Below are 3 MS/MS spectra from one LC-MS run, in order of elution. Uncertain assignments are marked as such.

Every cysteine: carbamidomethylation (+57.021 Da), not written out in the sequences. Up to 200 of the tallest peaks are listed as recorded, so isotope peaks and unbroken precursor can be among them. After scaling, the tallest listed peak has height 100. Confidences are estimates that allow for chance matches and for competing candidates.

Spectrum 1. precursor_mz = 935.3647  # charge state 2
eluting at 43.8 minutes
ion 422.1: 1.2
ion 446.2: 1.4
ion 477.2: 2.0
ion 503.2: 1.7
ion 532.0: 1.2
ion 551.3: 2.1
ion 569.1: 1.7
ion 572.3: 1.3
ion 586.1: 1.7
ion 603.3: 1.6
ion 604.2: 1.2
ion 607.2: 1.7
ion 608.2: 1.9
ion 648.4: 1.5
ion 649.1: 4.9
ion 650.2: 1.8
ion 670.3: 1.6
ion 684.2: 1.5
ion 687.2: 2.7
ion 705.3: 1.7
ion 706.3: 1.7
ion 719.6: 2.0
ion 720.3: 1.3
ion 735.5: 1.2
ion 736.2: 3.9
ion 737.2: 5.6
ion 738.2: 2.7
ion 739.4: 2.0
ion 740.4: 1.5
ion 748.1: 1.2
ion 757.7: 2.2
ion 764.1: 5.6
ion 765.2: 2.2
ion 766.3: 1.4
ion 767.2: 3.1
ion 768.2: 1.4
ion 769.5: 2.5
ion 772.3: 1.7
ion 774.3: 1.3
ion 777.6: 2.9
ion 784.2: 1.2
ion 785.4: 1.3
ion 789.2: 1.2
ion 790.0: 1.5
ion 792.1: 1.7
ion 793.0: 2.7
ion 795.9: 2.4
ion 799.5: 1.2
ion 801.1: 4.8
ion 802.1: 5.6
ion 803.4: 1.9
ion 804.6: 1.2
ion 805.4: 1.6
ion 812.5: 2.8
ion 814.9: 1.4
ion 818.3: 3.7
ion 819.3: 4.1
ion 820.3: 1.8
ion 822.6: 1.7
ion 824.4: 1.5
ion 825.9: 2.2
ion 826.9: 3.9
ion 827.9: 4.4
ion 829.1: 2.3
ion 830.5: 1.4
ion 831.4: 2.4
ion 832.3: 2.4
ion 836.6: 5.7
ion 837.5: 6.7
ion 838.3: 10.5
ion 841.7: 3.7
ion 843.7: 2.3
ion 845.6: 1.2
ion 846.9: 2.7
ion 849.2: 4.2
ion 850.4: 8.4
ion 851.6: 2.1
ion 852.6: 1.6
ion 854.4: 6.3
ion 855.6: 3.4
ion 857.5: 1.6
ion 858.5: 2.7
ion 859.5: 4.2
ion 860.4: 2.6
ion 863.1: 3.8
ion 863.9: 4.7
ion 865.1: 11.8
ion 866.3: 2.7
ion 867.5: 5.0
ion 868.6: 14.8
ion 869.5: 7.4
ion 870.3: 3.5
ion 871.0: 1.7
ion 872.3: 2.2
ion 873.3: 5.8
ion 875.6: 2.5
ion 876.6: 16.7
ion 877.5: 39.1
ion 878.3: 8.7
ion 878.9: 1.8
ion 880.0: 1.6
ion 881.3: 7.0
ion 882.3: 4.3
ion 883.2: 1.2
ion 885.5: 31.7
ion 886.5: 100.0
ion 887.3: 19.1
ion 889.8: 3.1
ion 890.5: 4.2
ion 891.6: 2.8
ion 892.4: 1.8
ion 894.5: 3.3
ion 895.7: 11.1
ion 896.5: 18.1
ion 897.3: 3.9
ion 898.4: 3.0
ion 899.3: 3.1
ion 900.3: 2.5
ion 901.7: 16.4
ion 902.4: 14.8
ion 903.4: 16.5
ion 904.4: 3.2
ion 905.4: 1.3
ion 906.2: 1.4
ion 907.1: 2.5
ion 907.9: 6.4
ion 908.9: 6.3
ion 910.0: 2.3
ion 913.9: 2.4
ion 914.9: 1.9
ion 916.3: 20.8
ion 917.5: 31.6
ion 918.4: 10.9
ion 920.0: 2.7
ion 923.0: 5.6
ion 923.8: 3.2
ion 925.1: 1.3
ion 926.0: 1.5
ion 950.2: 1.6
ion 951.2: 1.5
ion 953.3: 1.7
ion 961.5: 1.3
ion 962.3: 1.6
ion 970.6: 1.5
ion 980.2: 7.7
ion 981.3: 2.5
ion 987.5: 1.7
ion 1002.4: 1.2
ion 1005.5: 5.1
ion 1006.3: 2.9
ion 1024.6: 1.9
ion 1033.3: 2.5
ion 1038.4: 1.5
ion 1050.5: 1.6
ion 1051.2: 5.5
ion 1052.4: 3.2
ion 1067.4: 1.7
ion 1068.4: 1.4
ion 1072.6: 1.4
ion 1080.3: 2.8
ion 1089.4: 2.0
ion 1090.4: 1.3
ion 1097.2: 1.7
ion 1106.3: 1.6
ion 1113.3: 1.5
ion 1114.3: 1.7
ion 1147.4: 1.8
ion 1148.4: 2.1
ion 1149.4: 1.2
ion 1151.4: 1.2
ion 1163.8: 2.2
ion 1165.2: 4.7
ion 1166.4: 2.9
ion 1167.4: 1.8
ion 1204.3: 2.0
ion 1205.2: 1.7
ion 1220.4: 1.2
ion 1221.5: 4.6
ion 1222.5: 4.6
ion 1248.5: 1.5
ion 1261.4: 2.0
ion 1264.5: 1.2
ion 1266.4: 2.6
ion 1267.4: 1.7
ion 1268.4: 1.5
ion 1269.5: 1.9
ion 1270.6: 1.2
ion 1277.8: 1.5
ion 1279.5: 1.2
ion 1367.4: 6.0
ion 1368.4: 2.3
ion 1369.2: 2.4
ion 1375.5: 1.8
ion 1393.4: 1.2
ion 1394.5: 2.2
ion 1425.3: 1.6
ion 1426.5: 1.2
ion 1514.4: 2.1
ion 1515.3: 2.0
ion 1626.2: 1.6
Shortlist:
* GLGQM[Oxidation]TTNADTDGDS[Phospho]YK (fairly high, 95%)
Protein: Beta-adducin (Add2, Q9QYB8)
Taxon: Mus musculus
Measured neutral mass: 1868.715 Da
Order not shown by the fragments: G1-L2, G3-T6, T7-N8, T11-D12, G13-K17
Peak assignments: precursor-H3PO4²⁺ at 886.5; y7 at 865.1; y15²⁺ at 850.4; y8 at 980.2; b9-NH3 at 873.3; b10 at 1005.5; y5 at 649.1; b12 at 1221.5; b9 at 890.5; b8 at 819.3; y7-H3PO4 at 767.2; b10 isotope at 1006.3; b9 isotope at 891.6; y7 isotope at 866.3; b7-H2O at 687.2; y11 at 1266.4; y8 isotope at 981.3; y9-H2O at 1033.3; y5-H3PO4 at 551.3; y10-NH3 at 1148.4; b8 isotope at 820.3; y5 isotope at 650.2; y11 isotope at 1267.4; y7-H3PO4 isotope at 768.2; y10-NH3 isotope at 1149.4

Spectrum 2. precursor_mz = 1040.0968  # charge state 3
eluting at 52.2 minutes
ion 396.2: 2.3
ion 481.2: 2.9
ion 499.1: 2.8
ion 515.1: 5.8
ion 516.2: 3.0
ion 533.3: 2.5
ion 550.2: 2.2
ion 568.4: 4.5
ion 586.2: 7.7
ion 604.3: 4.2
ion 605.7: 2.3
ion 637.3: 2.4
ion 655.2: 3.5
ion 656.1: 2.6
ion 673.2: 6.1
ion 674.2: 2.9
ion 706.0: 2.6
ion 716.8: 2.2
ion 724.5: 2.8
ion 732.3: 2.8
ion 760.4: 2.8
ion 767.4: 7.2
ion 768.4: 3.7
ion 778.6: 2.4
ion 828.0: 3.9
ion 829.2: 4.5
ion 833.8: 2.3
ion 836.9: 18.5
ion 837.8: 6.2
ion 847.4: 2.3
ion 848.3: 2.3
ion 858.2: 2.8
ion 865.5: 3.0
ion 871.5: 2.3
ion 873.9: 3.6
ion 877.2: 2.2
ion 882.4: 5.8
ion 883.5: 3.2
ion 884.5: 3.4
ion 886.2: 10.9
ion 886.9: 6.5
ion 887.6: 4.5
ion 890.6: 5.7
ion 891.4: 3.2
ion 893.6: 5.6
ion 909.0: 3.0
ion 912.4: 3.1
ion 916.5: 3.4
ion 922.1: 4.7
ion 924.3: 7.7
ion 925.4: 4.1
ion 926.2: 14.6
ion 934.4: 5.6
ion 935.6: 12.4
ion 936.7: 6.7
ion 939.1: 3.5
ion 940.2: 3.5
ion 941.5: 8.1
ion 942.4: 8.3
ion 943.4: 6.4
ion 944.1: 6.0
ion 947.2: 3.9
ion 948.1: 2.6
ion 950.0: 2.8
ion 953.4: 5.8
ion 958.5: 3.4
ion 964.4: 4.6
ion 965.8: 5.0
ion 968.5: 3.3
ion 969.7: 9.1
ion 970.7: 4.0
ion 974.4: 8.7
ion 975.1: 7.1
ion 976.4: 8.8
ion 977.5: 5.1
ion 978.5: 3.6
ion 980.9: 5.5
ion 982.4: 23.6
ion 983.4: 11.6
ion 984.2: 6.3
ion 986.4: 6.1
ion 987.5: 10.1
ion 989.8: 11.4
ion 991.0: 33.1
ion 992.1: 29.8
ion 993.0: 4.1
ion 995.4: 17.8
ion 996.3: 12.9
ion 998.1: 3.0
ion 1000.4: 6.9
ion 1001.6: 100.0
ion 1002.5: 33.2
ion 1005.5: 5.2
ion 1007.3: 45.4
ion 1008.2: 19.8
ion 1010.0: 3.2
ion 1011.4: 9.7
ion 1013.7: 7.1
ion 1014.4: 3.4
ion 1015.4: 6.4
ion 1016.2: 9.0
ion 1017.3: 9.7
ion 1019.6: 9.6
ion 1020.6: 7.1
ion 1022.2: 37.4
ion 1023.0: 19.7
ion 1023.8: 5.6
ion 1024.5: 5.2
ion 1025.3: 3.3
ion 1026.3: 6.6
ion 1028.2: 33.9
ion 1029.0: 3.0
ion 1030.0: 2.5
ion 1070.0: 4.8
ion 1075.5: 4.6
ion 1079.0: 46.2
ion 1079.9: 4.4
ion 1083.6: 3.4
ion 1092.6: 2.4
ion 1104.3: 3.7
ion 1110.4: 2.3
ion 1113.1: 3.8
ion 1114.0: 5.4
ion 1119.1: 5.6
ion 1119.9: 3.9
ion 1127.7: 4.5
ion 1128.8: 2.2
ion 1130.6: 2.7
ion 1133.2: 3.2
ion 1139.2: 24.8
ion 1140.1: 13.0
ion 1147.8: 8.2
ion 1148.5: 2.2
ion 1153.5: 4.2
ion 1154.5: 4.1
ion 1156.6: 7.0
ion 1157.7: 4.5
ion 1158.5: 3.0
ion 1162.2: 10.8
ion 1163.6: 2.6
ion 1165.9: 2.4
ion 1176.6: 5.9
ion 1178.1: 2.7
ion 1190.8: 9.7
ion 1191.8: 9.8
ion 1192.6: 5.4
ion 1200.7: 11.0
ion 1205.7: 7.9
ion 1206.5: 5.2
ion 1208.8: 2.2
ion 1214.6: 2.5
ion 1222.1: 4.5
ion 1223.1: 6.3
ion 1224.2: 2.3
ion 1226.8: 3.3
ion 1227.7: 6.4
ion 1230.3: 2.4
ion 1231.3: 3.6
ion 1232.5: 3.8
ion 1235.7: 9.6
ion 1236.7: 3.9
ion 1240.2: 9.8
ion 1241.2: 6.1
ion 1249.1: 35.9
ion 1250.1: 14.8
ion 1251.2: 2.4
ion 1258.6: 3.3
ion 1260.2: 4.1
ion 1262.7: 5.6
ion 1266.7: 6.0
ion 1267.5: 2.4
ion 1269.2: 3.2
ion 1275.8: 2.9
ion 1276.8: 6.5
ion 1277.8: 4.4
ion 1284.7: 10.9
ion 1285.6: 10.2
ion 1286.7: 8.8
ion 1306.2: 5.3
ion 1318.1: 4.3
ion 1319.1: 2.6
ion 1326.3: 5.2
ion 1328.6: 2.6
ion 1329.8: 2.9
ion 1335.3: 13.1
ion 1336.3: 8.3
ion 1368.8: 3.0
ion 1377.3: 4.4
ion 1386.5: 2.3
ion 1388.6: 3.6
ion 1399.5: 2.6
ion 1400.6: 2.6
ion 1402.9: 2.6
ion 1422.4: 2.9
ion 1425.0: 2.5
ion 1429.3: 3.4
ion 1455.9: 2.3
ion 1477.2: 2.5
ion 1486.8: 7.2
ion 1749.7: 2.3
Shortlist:
* SSSSTTASSS[Phospho]PSTVVHSAHSEAADSTEMGDK (medium, 70%)
* SSSSTTASS[Phospho]SPSTVVHSAHSEAADSTEMGDK (very low, 10%)
* SSSSTTASSSPS[Phospho]TVVHSAHSEAADSTEMGDK (very low, 10%)
Protein: MAP kinase-activating death domain protein (Madd, Q80U28)
Taxon: Mus musculus
Measured neutral mass: 3117.269 Da
Peak assignments (top candidate): precursor-H3PO4³⁺ at 1007.3; y24²⁺ at 1249.1; y29³⁺ at 982.4; y16²⁺ at 836.9; y26²⁺ or b27²⁺ at 1335.3; y25²⁺ at 1284.7; y22²⁺ at 1162.2; y30³⁺ at 1011.4; y25-H3PO4²⁺ at 1235.7; b20-H2O²⁺ at 974.4; y7 at 767.4; y8 at 882.4; y10 at 1024.5; y8 isotope at 883.5

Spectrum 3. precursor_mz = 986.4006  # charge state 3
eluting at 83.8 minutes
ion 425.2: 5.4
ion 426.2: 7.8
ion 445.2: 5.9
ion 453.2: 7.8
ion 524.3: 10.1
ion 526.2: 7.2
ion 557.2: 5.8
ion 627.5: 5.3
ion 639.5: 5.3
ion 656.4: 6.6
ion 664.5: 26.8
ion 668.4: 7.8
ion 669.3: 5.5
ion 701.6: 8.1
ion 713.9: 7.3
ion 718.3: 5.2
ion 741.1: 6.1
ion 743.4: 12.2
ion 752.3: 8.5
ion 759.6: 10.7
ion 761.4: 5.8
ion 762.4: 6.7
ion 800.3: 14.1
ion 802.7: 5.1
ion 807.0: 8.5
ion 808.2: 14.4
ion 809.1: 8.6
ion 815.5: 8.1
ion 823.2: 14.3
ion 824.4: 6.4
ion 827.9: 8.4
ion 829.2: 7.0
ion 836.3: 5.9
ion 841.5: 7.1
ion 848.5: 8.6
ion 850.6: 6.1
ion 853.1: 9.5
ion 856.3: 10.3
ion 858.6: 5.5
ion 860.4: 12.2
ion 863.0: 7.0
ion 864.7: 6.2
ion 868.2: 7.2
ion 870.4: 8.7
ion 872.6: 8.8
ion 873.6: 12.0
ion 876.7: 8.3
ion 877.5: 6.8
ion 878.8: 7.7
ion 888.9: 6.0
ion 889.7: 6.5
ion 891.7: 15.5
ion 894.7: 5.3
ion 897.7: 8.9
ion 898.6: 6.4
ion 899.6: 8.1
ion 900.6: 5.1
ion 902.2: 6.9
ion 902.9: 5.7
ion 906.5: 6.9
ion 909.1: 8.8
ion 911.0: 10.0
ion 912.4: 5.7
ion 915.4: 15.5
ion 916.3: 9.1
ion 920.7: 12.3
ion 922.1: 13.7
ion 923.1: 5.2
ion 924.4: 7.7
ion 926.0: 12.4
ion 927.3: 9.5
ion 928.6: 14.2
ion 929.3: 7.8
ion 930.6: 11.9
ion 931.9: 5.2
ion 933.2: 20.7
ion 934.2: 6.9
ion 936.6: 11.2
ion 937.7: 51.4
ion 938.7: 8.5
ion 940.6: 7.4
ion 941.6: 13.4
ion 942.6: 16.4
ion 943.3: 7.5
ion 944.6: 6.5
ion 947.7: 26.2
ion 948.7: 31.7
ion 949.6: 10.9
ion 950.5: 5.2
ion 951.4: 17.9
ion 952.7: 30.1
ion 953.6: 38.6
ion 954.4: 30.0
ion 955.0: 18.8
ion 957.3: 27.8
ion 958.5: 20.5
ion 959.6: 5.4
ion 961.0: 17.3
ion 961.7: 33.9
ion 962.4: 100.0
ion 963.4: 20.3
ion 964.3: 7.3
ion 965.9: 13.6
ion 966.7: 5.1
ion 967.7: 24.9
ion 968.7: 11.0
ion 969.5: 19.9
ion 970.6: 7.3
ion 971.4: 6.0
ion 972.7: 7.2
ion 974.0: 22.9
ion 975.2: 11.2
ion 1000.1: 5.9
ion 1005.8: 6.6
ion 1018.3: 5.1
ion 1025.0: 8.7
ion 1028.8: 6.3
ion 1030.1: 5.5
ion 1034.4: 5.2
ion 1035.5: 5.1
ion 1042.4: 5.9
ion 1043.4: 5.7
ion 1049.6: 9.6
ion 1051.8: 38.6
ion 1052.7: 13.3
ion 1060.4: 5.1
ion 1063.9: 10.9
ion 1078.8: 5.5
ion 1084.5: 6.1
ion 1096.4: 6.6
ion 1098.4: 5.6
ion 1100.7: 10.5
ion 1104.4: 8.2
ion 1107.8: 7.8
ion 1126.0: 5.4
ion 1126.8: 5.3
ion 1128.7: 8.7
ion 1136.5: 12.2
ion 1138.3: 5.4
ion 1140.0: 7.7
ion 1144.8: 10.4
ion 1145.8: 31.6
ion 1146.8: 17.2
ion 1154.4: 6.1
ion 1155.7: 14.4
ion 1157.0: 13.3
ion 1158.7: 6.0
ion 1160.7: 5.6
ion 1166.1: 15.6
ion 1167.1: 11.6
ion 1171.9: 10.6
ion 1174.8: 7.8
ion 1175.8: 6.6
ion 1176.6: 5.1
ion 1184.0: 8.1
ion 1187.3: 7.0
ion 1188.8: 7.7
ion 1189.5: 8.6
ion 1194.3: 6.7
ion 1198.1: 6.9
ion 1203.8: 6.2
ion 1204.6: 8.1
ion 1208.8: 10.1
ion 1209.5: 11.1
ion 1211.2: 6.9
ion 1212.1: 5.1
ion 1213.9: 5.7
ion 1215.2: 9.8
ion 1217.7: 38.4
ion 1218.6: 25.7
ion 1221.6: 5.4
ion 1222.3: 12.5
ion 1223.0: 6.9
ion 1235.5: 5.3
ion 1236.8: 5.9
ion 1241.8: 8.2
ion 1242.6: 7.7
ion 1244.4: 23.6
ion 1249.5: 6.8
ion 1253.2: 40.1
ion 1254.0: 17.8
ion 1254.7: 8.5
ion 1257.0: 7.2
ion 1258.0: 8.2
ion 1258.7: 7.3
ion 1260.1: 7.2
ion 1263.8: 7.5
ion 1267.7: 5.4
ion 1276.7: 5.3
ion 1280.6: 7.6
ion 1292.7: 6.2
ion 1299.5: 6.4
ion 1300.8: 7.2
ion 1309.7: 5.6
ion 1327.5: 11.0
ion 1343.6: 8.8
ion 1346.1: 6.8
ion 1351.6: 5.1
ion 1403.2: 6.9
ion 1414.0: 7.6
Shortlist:
* [Gln->pyro-Glu]-QEVIAGSPCSSLMEGT[Phospho]PQIS[Phospho]SEESYK (very low, 30%)
* [Gln->pyro-Glu]-QEVIAGSPCSSLMEGT[Phospho]PQISS[Phospho]EESYK (very low, 25%)
* [Gln->pyro-Glu]-QEVIAGSPCSSLMEGT[Phospho]PQISSEES[Phospho]YK (very low, 15%)
Measured neutral mass: 2956.180 Da
Peak assignments (top candidate): y22²⁺ at 1253.2; precursor-H3PO4³⁺ at 953.6; y21²⁺ at 1217.7; y19²⁺ at 1145.8; y14²⁺ at 873.6; b5 at 524.3; y7 at 909.1; b13 at 1343.6; b19²⁺ at 1025.0; b16-H3PO4²⁺ at 807.0; b4 at 453.2; b7 at 668.4; y4 at 526.2

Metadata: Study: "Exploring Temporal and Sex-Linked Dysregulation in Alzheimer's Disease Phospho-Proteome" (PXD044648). The biological source of the sample is Mus musculus. Hippocampus lysed in 2% SDS with protease/phosphatase inhibitors, FASP digestion with LysC/trypsin, C18 desalting, TiO2 phosphopeptide enrichment; 300 ng injected, randomized; NanoAcquity UPLC with Orbitrap Elite LC-MS/MS. Experimental condition: material: hippocampus; time: 9 months of age; extract: TiO2-enriched phosphopeptides. Protein digestion was performed with trypsin. Spectra were acquired by CID fragmentation; the instrument was LTQ Orbitrap Elite. Fragment m/z values are accurate only to about 0.5.